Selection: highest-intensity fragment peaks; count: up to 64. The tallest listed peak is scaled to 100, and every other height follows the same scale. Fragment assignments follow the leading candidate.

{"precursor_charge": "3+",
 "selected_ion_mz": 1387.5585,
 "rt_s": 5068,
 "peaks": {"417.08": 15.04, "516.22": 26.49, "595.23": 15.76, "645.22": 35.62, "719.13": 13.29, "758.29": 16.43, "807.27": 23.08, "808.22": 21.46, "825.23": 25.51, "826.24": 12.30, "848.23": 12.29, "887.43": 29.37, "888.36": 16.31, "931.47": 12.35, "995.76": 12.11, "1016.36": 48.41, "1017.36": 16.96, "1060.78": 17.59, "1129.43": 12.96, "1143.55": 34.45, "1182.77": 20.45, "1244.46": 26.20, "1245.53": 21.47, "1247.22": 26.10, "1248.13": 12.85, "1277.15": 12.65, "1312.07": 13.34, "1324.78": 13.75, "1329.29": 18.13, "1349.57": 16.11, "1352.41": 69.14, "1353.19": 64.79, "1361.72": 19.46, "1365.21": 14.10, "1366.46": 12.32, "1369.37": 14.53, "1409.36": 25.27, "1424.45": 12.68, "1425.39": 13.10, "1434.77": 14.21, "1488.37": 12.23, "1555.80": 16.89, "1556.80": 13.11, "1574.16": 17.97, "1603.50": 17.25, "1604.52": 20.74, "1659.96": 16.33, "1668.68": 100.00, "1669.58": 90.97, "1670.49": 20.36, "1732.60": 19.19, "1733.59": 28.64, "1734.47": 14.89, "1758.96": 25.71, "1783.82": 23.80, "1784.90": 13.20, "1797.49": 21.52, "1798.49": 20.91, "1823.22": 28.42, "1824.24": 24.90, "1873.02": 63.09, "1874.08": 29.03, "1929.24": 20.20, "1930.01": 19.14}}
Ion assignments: y3 417.08, y4 516.22, y5 645.22, y6 758.29, y7 887.43, y8 1016.36, y9 1129.43, y10 1244.46, y13 1603.50, y14 1732.60, y15²⁺ 931.47, y16²⁺ 995.76, y17²⁺ 1060.78, y19²⁺ 1182.77, y20²⁺ 1247.22, y22²⁺ 1369.37, y25²⁺ 1555.80, y27²⁺ 1668.68, y28²⁺ 1733.59, y29²⁺ 1783.82, b4 595.23, b6 825.23, b11 1424.45, b14 1797.49, b28²⁺ 1758.96, b29²⁺ 1823.22, b30²⁺ 1873.02, b31²⁺ 1929.24, b6-H2O 807.27, b6 M+1 826.24, y7 M+1 888.36, y8 M+1 1017.36, y10 M+1 1245.53, y13 M+1 1604.52, b14 M+1 1798.49
Candidate peptides: {"[Carbamidomethyl]-YQFVTEPEDEEDEEDEEEEEDDEDLEELEVLER": "60%", "none of these": "40%"}
Measured neutral mass: 4159.654 Da

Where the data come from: enzyme=trypsin. Precursors were fragmented using CID. Fragment masses are of low resolution, good to about 0.5 m/z.